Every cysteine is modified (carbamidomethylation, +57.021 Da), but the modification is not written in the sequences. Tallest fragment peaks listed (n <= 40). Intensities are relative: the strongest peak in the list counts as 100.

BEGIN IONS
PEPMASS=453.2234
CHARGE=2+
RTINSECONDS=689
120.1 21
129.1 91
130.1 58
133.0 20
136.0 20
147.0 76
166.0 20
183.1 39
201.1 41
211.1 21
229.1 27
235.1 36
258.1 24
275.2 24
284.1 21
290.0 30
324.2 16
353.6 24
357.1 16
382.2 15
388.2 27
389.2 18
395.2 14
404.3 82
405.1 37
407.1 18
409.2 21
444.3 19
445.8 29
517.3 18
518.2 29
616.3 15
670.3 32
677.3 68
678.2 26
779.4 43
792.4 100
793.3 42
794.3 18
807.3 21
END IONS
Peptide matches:
#1 LDCELQK (good)
#2 IDCELQK (speculative)
Mass alone cannot separate the I and L versions.
Mods: only the fixed ones
Precursor error: -0.2 ppm
Explained intensity: 48%
Cleavages seen: 6 of 6
Order not shown by the fragments: none
Identified fragments, taking the likeliest candidate: 129.1 is y1-H2O, 147.0 is y1, 201.1 is a2, 211.1 is b2-H2O, 229.1 is b2, 258.1 is y2-NH3, 275.2 is y2, 388.2 is y3, 444.3 is prec-H2O++, 517.3 is y4, 518.2 is b4, 677.3 is y5, 678.2 is y5 M+1, 792.4 is y6, 793.3 is y6 M+1

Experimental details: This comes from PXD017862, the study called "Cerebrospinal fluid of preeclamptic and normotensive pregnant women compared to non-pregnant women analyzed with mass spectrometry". This sample is of Homo sapiens origin. Experimental condition: material: cerebrospinal fluid; clinical group: non-pregnant. Peptides were generated by digestion with trypsin. For these measurements the instrument was Orbitrap Fusion Lumos and fragmentation was done by HCD. Fragment tolerance: 0.5 m/z.